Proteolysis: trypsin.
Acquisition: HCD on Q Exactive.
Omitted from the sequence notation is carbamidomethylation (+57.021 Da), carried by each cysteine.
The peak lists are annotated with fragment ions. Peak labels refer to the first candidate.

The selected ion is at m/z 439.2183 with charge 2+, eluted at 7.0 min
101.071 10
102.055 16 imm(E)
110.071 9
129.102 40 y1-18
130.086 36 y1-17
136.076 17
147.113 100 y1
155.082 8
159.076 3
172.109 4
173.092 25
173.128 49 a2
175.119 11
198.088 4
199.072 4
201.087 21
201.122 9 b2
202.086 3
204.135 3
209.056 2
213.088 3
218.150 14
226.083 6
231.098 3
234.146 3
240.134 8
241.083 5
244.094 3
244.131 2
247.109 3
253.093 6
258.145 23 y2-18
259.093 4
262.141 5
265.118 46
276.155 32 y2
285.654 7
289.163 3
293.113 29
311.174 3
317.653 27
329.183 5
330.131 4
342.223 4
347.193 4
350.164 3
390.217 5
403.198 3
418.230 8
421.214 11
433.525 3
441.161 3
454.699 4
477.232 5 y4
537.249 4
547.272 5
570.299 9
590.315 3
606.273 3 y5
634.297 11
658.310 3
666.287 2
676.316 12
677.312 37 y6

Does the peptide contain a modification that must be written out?
No, none.

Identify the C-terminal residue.
K, that is, lysine.

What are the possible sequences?
TVAENSEK (confidence 98%)

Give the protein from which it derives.
Rho GTPase-activating protein 21 (ARHGAP21, Q5T5U3, Homo sapiens), residues 1283 to 1290 (other genes whose proteins hold it: 1).